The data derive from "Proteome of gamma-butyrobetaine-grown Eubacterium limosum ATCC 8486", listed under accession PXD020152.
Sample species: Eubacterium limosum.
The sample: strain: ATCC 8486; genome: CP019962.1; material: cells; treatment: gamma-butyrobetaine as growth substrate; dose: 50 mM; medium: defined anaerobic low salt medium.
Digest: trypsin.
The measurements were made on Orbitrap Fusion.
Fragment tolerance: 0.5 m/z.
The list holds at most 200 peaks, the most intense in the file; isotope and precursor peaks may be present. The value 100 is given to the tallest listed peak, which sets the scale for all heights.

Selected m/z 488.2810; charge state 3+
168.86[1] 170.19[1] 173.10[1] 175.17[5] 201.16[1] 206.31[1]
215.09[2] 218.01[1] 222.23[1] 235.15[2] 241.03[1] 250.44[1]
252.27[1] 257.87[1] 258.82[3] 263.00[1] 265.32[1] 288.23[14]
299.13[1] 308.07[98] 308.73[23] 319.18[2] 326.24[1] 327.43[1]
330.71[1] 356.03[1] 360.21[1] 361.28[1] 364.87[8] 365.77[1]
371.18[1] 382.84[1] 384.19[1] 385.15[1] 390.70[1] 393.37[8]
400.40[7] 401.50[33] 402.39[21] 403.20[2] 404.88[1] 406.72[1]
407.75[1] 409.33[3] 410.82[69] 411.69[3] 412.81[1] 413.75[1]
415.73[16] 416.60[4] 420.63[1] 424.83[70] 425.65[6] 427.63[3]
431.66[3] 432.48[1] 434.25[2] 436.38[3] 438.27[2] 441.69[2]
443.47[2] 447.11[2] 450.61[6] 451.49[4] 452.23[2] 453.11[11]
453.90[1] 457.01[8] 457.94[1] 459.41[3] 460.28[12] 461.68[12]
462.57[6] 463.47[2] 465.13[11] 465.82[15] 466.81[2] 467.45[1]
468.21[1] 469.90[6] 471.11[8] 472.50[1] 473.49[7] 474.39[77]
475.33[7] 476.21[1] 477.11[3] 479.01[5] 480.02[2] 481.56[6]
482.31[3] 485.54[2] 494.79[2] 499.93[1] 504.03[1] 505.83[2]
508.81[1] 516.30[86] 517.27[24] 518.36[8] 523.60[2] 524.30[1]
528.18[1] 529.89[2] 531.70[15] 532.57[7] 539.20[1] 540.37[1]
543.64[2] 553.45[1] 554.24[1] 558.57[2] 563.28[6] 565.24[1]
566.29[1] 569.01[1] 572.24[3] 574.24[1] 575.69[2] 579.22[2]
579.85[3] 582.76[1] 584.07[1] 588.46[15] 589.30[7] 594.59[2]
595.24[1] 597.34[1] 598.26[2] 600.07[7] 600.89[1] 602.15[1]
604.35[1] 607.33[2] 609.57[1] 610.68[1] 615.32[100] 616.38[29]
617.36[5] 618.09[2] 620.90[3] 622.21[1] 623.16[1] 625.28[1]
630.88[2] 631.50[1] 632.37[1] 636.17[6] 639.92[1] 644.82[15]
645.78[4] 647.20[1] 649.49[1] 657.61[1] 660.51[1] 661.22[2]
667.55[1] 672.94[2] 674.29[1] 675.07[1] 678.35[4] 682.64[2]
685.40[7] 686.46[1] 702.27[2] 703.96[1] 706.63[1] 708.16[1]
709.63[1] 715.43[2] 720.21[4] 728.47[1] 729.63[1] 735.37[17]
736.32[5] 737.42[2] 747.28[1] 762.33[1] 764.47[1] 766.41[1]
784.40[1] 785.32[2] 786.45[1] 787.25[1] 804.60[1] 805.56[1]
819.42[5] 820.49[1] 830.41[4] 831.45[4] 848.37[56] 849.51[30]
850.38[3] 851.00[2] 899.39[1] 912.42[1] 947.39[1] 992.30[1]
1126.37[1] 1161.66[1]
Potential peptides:
1. KTVAYDGIVDLLR (prob. 0.99)
Modified residues: none | Theoretical neutral mass: 1461.8191 Da | Explained intensity: 59% | Cleavages seen: 9 of 12 | Organism: Eubacterium limosum | Order taken from the database: K1-A4
Fragment matches:
| m/z | ion |
|---|---|
| 175.17 | y1 |
| 288.23 | y2 |
| 308.07 | y5(2+) |
| 364.87 | y6(2+) |
| 393.37 | y7(2+) |
| 400.40 | b4 |
| 401.50 | y3 |
| 415.73 | b8-H2O(2+) |
| 424.83 | b8(2+) |
| 474.39 | b9(2+) |
| 516.30 | y4 |
| 517.27 | y4+i |
| 531.70 | b10(2+) |
| 563.28 | b5 |
| 588.46 | b11(2+) |
| 615.32 | y5 |
| 616.38 | y5+i |
| 644.82 | b12(2+) |
| 678.35 | b6 |
| 735.37 | b7 |
| 736.32 | b7+i |
| 830.41 | b8-H2O |
| 848.37 | b8 |
| 849.51 | b8+i |